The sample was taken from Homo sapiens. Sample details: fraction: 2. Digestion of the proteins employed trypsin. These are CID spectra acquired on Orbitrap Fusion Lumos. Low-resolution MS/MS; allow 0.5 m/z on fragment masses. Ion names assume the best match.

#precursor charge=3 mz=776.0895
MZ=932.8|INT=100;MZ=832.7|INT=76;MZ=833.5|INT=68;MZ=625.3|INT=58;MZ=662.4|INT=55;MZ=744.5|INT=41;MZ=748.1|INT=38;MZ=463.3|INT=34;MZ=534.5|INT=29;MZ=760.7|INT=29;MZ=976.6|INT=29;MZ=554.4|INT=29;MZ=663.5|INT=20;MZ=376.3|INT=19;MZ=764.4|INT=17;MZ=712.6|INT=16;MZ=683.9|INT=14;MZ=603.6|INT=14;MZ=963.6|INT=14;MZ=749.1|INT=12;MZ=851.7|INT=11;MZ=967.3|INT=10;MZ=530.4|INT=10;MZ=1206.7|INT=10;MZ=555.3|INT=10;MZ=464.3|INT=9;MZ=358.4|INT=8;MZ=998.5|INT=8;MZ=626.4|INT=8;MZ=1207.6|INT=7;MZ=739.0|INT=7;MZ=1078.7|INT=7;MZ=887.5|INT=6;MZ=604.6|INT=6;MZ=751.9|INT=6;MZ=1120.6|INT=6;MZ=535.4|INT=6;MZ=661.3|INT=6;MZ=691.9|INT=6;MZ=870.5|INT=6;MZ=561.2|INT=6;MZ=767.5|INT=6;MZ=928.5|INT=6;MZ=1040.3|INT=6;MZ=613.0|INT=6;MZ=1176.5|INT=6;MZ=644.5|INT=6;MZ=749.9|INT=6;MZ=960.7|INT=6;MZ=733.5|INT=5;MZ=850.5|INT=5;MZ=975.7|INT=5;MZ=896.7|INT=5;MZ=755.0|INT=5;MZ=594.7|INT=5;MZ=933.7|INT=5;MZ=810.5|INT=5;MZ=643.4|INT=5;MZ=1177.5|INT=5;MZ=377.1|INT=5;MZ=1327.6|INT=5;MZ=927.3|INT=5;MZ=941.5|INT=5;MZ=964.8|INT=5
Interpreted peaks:
y1: 376.3
y2: 463.3
y3: 534.5
y4: 662.4
y8: 960.7
y9: 1120.6
y16^2: 851.7
b3: 554.4
b7: 850.5
b8: 963.6
b9: 1078.7
b11: 1206.7
b12^2: 683.9
b13^2: 712.6
b14^2: 748.1
b18^2: 932.8
y4-18: 644.5
b15-18^2: 767.5
b19-18^2: 967.3
y11^2 or b4: 625.3
y6 or b16^2: 832.7
y2 13C: 464.3
y3 13C: 535.4
b3 13C: 555.3
y4 13C: 663.5
b11 13C: 1207.6
Assignment: (tmt)-QPVAPGALDGAC(cam)GAGIQASK(tmt) - 99%
Calculated mass: 2325.2517 Da
Mass error: -2.1 ppm
Backbone bonds with an ion: 13 of 19
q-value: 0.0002
Neutral mass: 2325.247 Da
Residues the ladder does not order: Q1-V3, P5-A7, G10-A11, G15-I16